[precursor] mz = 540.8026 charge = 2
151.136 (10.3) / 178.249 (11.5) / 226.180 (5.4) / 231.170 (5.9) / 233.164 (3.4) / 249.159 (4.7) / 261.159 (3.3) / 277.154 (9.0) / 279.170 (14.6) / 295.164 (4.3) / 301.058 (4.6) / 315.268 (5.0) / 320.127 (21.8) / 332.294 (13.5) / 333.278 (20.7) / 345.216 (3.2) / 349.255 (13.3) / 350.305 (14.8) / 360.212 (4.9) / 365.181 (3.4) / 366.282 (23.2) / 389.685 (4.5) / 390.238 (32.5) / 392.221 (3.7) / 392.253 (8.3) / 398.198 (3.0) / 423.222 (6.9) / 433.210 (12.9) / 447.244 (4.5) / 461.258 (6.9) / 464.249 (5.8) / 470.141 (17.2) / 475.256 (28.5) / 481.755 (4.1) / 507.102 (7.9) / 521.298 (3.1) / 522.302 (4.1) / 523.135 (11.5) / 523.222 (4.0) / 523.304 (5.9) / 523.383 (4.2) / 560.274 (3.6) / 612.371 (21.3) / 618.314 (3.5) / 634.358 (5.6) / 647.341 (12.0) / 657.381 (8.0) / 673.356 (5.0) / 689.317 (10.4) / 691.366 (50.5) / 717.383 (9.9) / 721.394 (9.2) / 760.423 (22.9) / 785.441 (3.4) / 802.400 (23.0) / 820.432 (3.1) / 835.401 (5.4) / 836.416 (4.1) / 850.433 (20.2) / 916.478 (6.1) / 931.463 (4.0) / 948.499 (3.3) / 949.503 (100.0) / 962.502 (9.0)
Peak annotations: 231.170 is y2+; 249.159 is a2+; 277.154 is b2+; 360.212 is y3+; 390.238 is b3+; 447.244 is y4+; 560.274 is internal PFSEV; 634.358 is b5+; 673.356 is y6-H2O+; 691.366 is y6+; 721.394 is b6+; 850.433 is b7+; 949.503 is b8+
Candidates:
1. YILPFSEVL (prob. 0.99)
Modified residues: none
Elemental formula: C54H81N9O14
Theoretical neutral mass: 1079.5903 Da
Mass error: +0.3 ppm
Cleavages seen: 6 of 8
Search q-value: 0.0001
Order taken from the database: Y1-I2, P4-F5

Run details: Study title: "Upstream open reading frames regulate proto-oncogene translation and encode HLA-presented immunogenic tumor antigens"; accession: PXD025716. This sample is of Homo sapiens origin. Recorded for this sample: material: CD34-enriched hematopoietic progenitor cells from mobilized blood; clinical group: benign (no hematological malignancy); extract: HLA class I peptides (W6/32 immunoaffinity); method: nano-LC-MS/MS, Orbitrap Fusion Lumos, CID, positive. A protease was not used on the sample before the peptides were measured. Frag. method: CID.